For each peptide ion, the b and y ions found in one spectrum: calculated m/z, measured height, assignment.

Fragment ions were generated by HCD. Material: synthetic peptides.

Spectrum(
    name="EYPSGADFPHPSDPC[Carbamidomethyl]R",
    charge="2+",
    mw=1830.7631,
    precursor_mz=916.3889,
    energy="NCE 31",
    peaks={175.119: (0.06, "y1"), 293.113: (0.06, "b2"), 432.202: (0.89, "y3"), 483.217: (0.02, "y8++"), 547.229: (0.05, "y4"), 556.751: (0.06, "y9++"), 614.264: (0.02, "y10++"), 678.294: (0.05, "y12++"), 720.284: (0.01, "b7"), 731.314: (0.43, "y6"), 770.336: (1.00, "y14++"), 851.868: (0.12, "y15++"), 867.352: (0.06, "b8"), 868.373: (0.10, "y7"), 965.426: (0.41, "y8"), 1101.464: (0.12, "b10"), 1112.494: (0.16, "y9"), 1227.521: (0.05, "y10"), 1355.580: (0.04, "y12"), 1400.575: (0.15, "b13"), 1442.612: (0.04, "y13"), 1539.665: (0.07, "y14")}
)

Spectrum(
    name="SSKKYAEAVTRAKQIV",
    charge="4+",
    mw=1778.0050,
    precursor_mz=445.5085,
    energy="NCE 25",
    peaks={118.086: (0.63, "y1"), 175.071: (0.19, "b2"), 216.134: (0.08, "b4++"), 231.170: (0.20, "y2"), 297.666: (0.12, "b5++"), 303.166: (0.04, "b3"), 333.184: (0.16, "b6++"), 359.229: (0.02, "y3"), 395.903: (0.04, "y11+++"), 397.706: (0.14, "b7++"), 407.891: (0.04, "b11+++"), 408.259: (0.05, "y7++"), 431.261: (0.14, "b4"), 433.224: (0.13, "b8++"), 450.258: (0.08, "y12+++"), 457.793: (0.15, "y8++"), 474.268: (0.29, "b13+++"), 482.759: (0.07, "b9++"), 492.956: (0.11, "y13+++"), 493.311: (0.57, "y9++"), 516.955: (0.68, "b14+++"), 535.654: (0.63, "y14+++"), 554.649: (1.00, "b15+++"), 557.833: (0.48, "y10++"), 564.665: (0.48, "y15+++"), 593.351: (0.25, "y11++"), 594.325: (0.10, "b5"), 611.333: (0.04, "b11++"), 646.852: (0.05, "b12++"), 665.362: (0.04, "b6"), 674.883: (0.11, "y12++"), 710.899: (0.40, "b13++"), 738.930: (0.09, "y13++"), 774.928: (0.19, "b14++"), 794.404: (0.03, "b7"), 815.510: (0.02, "y7")}
)

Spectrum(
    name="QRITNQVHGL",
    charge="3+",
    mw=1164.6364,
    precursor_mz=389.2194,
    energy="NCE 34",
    peaks={132.102: (0.12, "y1"), 143.087: (0.03, "b2++"), 189.123: (0.10, "y2"), 199.629: (0.02, "b3++"), 250.153: (0.01, "b4++"), 285.167: (0.62, "b2"), 307.174: (0.04, "b5++"), 326.182: (1.00, "y3"), 398.251: (0.20, "b3"), 425.251: (0.19, "y4"), 499.299: (0.22, "b4"), 553.309: (0.06, "y5"), 613.342: (0.24, "b5"), 667.352: (0.06, "y6"), 741.400: (0.04, "b6"), 840.469: (0.02, "b7")}
)

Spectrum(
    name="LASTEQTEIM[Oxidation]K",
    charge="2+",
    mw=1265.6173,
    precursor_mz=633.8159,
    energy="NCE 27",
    peaks={147.113: (0.15, "y1"), 185.128: (0.92, "b2"), 272.160: (0.24, "b3"), 294.148: (0.29, "y2"), 373.208: (0.04, "b4"), 383.194: (0.02, "y6++"), 407.232: (0.23, "y3"), 447.715: (0.08, "y7++"), 498.239: (0.11, "y8++"), 502.251: (0.08, "b5"), 536.275: (0.22, "y4"), 541.755: (0.44, "y9++"), 577.274: (0.14, "y10++"), 630.309: (0.05, "b6"), 637.323: (0.45, "y5"), 731.357: (0.03, "b7"), 765.381: (0.47, "y6"), 860.400: (0.05, "b8"), 894.424: (0.46, "y7"), 973.484: (0.03, "b9"), 995.471: (0.36, "y8"), 1082.503: (1.00, "y9"), 1120.519: (0.03, "b10"), 1153.541: (0.20, "y10")}
)

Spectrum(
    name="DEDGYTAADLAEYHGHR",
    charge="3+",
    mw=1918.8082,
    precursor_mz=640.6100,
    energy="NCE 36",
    peaks={175.119: (0.46, "y1"), 245.077: (1.00, "b2"), 253.633: (0.06, "y4++"), 312.178: (0.20, "y2"), 335.164: (0.08, "y5++"), 360.104: (0.25, "b3"), 369.199: (0.70, "y3"), 399.686: (0.06, "y6++"), 417.125: (0.17, "b4"), 435.204: (0.20, "y7++"), 491.746: (0.26, "y8++"), 506.258: (0.63, "y4"), 549.260: (0.16, "y9++"), 580.189: (0.01, "b5"), 584.778: (0.28, "y10++"), 620.297: (0.22, "y11++"), 669.322: (0.68, "y5"), 670.821: (0.20, "y12++"), 681.236: (0.01, "b6"), 752.352: (0.03, "y13++"), 780.863: (0.02, "y14++"), 798.364: (0.64, "y6"), 838.377: (0.03, "y15++"), 869.401: (0.96, "y7"), 982.485: (0.48, "y8"), 1097.512: (0.47, "y9"), 1168.549: (0.41, "y10"), 1239.587: (0.25, "y11"), 1340.634: (0.09, "y12")}
)

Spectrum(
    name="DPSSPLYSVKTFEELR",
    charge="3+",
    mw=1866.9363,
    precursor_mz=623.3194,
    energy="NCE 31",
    peaks={175.119: (0.05, "y1"), 213.087: (0.26, "b2"), 288.203: (0.17, "y2"), 300.119: (0.15, "b3"), 387.151: (0.06, "b4"), 417.246: (0.05, "y3"), 461.753: (0.06, "y7++"), 511.287: (0.03, "y8++"), 546.288: (0.06, "y4"), 554.803: (0.10, "y9++"), 636.335: (0.34, "y10++"), 692.877: (0.13, "y11++"), 693.357: (0.21, "y5"), 741.404: (1.00, "y12++"), 760.351: (0.01, "b7"), 784.920: (0.48, "y13++"), 794.404: (0.35, "y6"), 828.436: (0.68, "y14++"), 876.962: (0.01, "y15++"), 922.499: (0.23, "y7"), 1021.568: (0.08, "y8"), 1108.600: (0.16, "y9"), 1271.663: (0.11, "y10"), 1384.747: (0.01, "y11")}
)

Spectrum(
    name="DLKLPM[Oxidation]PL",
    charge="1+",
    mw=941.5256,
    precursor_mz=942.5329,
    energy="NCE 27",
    peaks={229.155: (0.19, "y2"), 357.213: (0.06, "b3"), 470.297: (0.32, "b4"), 473.243: (1.00, "y4"), 586.327: (0.18, "y5"), 714.385: (0.24, "b6"), 827.506: (0.05, "y7")}
)

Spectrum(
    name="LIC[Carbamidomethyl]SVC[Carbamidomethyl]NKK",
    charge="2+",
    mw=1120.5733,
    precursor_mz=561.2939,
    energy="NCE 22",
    peaks={147.113: (0.12, "y1"), 227.175: (0.30, "b2"), 387.206: (0.20, "b3"), 448.210: (1.00, "y7++"), 474.238: (0.04, "b4"), 504.752: (0.31, "y8++"), 549.281: (0.15, "y4"), 648.350: (0.10, "y5"), 735.382: (0.27, "y6"), 895.412: (0.89, "y7"), 975.475: (0.04, "b8")}
)

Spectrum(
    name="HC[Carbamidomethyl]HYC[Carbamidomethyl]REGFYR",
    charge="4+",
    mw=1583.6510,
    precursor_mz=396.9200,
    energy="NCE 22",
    peaks={169.595: (0.01, "y2++"), 175.119: (0.05, "y1"), 218.082: (0.54, "b3++"), 243.129: (0.03, "y3++"), 298.097: (0.09, "b2"), 299.613: (0.05, "b4++"), 305.455: (0.04, "b6+++"), 338.182: (0.17, "y2"), 348.469: (0.05, "b7+++"), 367.476: (0.03, "b8+++"), 379.629: (0.01, "b5++"), 384.175: (0.49, "y8+++"), 414.212: (0.09, "y6++"), 416.499: (0.02, "b9+++"), 429.861: (0.06, "y9+++"), 435.156: (0.18, "b3"), 470.854: (0.01, "b10+++"), 483.205: (0.47, "y10+++"), 485.251: (0.05, "y3"), 494.227: (0.77, "y7++"), 542.272: (0.05, "y4"), 550.711: (0.03, "b8++"), 575.759: (1.00, "y8++"), 598.219: (0.01, "b4"), 624.245: (0.03, "b9++"), 671.315: (0.02, "y5")}
)

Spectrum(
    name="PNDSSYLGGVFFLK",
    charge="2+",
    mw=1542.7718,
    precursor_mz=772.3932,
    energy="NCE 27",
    peaks={147.113: (0.16, "y1"), 212.103: (0.44, "b2"), 260.197: (0.19, "y2"), 327.130: (0.49, "b3"), 407.265: (0.18, "y3"), 414.162: (0.25, "b4"), 501.194: (0.10, "b5"), 554.334: (0.24, "y4"), 653.402: (0.05, "y5"), 664.257: (0.14, "b6"), 710.424: (0.17, "y6"), 723.867: (0.01, "y13++"), 767.445: (1.00, "y7"), 777.341: (0.15, "b7"), 834.363: (0.02, "b8"), 880.529: (0.65, "y8"), 891.384: (0.05, "b9"), 990.453: (0.14, "b10"), 1043.592: (0.46, "y9"), 1130.625: (0.44, "y10"), 1137.521: (0.12, "b11"), 1217.656: (0.39, "y11"), 1284.589: (0.10, "b12"), 1332.683: (0.55, "y12"), 1397.674: (0.05, "b13"), 1446.726: (0.34, "y13")}
)

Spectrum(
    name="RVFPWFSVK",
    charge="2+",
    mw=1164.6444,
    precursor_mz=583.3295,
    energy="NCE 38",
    peaks={147.113: (0.59, "y1"), 246.181: (0.21, "y2"), 250.653: (0.04, "b4++"), 256.177: (0.07, "b2"), 333.213: (0.19, "y3"), 343.692: (0.13, "b5++"), 403.245: (0.61, "b3"), 417.227: (0.01, "b6++"), 460.742: (0.03, "b7++"), 480.282: (0.09, "y4"), 500.298: (0.10, "b4"), 666.361: (0.02, "y5"), 686.377: (1.00, "b5"), 763.414: (0.06, "y6"), 833.446: (0.30, "b6"), 910.482: (0.02, "y7"), 920.478: (0.47, "b7"), 1019.546: (0.06, "b8")}
)

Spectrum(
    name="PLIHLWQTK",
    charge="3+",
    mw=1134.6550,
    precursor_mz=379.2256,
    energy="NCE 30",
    peaks={147.113: (0.50, "y1"), 211.144: (0.51, "b2"), 231.147: (0.35, "b4++"), 248.160: (0.52, "y2"), 287.689: (0.03, "b5++"), 324.228: (0.25, "b3"), 376.219: (0.18, "y3"), 406.724: (0.88, "y6++"), 461.287: (0.48, "b4"), 463.266: (0.08, "y7++"), 562.298: (1.00, "y4"), 574.371: (0.22, "b5"), 675.382: (0.57, "y5"), 812.441: (0.24, "y6")}
)

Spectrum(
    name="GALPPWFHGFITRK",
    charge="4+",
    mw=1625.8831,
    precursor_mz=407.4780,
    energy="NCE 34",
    peaks={129.066: (0.18, "b2"), 147.113: (1.00, "y1"), 404.262: (0.29, "y3"), 429.751: (0.37, "y7++"), 430.237: (0.47, "y10+++"), 462.587: (0.46, "y11+++"), 503.285: (0.24, "y8++"), 517.346: (0.51, "y4"), 596.325: (0.33, "y9++"), 644.851: (0.81, "y10++"), 664.414: (0.26, "y5"), 721.436: (0.82, "y6"), 858.494: (0.49, "y7"), 1005.563: (0.37, "y8")}
)